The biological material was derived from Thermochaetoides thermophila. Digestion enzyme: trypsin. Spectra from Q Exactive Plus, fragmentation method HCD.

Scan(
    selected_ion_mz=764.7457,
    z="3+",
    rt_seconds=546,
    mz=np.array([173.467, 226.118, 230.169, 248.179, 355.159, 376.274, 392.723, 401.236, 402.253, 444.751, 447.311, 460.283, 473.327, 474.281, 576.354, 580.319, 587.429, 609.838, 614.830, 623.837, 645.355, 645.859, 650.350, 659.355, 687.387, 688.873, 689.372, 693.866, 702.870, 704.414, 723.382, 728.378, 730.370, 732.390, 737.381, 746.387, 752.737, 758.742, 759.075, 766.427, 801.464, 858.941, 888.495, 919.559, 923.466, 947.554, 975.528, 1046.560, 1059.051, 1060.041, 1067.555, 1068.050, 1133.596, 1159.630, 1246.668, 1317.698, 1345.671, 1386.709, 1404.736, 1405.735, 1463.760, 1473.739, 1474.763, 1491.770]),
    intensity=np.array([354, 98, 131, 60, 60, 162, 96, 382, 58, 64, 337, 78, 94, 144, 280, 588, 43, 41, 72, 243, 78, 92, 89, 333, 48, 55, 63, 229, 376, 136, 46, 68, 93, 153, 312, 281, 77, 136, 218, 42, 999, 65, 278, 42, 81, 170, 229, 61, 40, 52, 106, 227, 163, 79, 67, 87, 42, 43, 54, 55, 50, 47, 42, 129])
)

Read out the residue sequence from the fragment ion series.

With a charge of 3+, the precursor at m/z 764.7457 amounts to 2291.215 Da as a neutral molecule.

y ladder from the C-terminus, baseline water + proton = 19.018:
y1 376.274: +357.256 = K(+229.16)
y2 447.311: +71.037 = A
y3 576.354: +129.043 = E
y4 704.414: +128.060 = Q
y5 801.464: +97.050 = P
y6 888.495: +87.031 = S
y7 975.528: +87.033 = S
y8 1046.560: +71.032 = A
y9 1133.596: +87.036 = S
y11 1345.671: +212.075 = a gap that may be D + P (this step gives no order)
Subtract the last y ion from the whole peptide (MH+): 946.55 = a stretch of undetermined residues

b fragments, read from the N-terminus, starting with one proton (1.007):
b1 587.429: +586.422 = K(+229.16) with the terminal +229.16
b? 947.554: +360.125 = a stretch of undetermined residues
b? 1159.630: +212.076 = a gap that may be D + P (this step gives no order)
b? 1246.668: +87.038 = S
b? 1317.698: +71.030 = A
b? 1404.736: +87.038 = S
b? 1491.770: +87.034 = S

That gives (+229.16)-K(+229.16)(360.125 Da)(212.076 Da)SASSPQEAK(+229.16); these steps do not settle the rest.

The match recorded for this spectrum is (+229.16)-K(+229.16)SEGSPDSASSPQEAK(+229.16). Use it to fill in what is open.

SEGS weighs 360.128, for the gap of 360.125.
PD weighs 212.080, for the gap of 212.076.
The peptide's calculated mass is 2291.221 Da.

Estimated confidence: near certain
Marked peaks: 801.464 y5 | 580.319 b7^2+ | 401.236 y5^2+ | 702.870 b10^2+ | 447.311 y2 | 659.355 b9^2+ | 737.381 b11-H2O^2+ | 746.387 b11^2+ | 576.354 y3 | 888.495 y6 | 623.837 b8^2+ | 693.866 b10-H2O^2+ | 975.528 y7 | 759.075 prec-NH3^3+ | 947.554 b5 | 1133.596 y9 | 376.274 y1 | 474.281 b5^2+ | 758.742 prec-H2O^3+ | 704.414 y4 | 230.169 tag ion | 1491.770 b11 | 226.118 int PQ | 392.723 y5-NH3^2+ | 650.350 b9-H2O^2+ | 1317.698 b9 | 923.466 b14^2+ | 1159.630 b7 | 614.830 b8-H2O^2+ | 1246.668 b8 | 858.941 b13^2+ | 444.751 y6^2+ | 1046.560 y8 | 355.159 int PQE | 402.253 b3^2+ | 1405.735 b10 isotope | 1404.736 b10 | 687.387 y4-NH3 | 587.429 b1 | 919.559 a5 | 1345.671 y11